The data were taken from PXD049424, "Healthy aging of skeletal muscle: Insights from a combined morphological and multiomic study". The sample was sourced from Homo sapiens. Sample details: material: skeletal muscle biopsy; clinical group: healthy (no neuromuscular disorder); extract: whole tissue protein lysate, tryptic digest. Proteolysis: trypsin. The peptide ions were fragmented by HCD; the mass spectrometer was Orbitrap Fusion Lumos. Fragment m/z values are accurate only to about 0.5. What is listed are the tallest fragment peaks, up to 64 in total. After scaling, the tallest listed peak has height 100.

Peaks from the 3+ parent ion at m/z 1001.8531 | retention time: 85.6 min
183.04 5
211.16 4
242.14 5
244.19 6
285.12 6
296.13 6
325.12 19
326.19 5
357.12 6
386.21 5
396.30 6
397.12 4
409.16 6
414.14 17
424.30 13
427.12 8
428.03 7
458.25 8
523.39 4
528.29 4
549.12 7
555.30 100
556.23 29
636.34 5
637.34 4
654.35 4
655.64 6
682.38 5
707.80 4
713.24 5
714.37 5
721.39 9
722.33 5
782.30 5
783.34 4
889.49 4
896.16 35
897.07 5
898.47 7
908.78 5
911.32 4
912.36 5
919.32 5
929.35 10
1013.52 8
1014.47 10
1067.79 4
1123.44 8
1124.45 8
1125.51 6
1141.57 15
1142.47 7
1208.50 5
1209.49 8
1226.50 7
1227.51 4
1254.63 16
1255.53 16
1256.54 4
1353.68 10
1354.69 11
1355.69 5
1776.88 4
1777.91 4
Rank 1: AVNEIGESEPSLPLN(deam)VVIQDDEVPPTIK, 80%; AVNEIGESEPSLPLNVVIQ(deam)DDEVPPTIK, 5%; AVNEIGESEPSLPLNVVIQDDEVPPTIK as its M+1 isotope, 5%
From protein: Titin (TTN, Q8WZ42)
Location: 16298-16325
Neutral mass: 3002.537 Da
Fragment annotation (first sequence):
y2-H2O: 242.14
b3: 285.12
b4: 414.14
y4: 458.25
y5: 555.30
y5 M+1: 556.23
y6-H2O: 636.34
y6: 654.35
b7: 713.24
b8-H2O: 782.30
y16++: 889.49
y8: 898.47
b9-H2O: 911.32
b9-NH3: 912.36
b9: 929.35
y9: 1013.52
y10-H2O: 1123.44
y10-NH3: 1124.45
y10-NH3 M+1: 1125.51
y10: 1141.57
y10 M+1: 1142.47
b12-H2O: 1208.50
b12-NH3: 1209.49
b12: 1226.50
b12 M+1: 1227.51
y11: 1254.63
y12: 1353.68